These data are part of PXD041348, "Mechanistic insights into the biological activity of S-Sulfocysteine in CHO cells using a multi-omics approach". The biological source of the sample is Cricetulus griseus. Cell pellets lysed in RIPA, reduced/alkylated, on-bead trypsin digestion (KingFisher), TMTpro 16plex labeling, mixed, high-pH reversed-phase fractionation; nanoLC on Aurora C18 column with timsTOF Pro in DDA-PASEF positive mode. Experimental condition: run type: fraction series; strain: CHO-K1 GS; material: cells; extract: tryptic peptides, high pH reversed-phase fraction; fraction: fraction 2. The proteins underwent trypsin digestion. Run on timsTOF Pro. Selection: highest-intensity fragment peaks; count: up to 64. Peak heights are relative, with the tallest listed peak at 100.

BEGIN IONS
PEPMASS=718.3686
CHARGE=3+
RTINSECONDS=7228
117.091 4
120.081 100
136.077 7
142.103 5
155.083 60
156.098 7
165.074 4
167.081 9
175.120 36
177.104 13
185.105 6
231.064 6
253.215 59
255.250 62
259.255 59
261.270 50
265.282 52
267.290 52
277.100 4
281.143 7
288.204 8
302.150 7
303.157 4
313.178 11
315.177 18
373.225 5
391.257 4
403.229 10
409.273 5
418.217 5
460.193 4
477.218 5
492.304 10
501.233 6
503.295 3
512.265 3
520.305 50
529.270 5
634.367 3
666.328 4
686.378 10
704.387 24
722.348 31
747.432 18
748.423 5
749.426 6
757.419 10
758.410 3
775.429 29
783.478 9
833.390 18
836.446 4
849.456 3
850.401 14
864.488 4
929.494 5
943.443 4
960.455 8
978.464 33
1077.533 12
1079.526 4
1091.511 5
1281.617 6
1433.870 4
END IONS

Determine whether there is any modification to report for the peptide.
Yes, the peptide carries a TMTpro tag on the N-terminus.

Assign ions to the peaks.
| m/z | ion |
|---|---|
| 175.120 | y1 +R |
| 288.204 | y2 +L |
| 403.229 | y3 +D |
| 722.348 | y6 +GFD |
| 850.401 | y7 +Q |
| 978.464 | y8 +Q |
| 1077.533 | y9 +V |
| 1281.617 | y11 +GF |
| 520.305 | b2 +[TMTpro]-SQ |
| 704.387 | b4 +PS |
| 775.429 | b5 +A |
| 929.494 | b7 +PG |
| 501.233 | y4-NH3 |
| 833.390 | y7-NH3 |
| 960.455 | y8-H2O |
| 686.378 | b4-H2O |
| 757.419 | b5-H2O |
| 758.410 | b5-NH3 |
| 492.304 | a2 |
| 747.432 | a5 |
| 155.083 | int. PG |
| 302.150 | int. PGF |
| 120.081 | Imm-F |

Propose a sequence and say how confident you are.
[TMTpro]-SQPSAPGFVQQGFDDLR
How sure: 0.99
Could also be: nothing close

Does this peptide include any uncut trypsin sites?
It has none.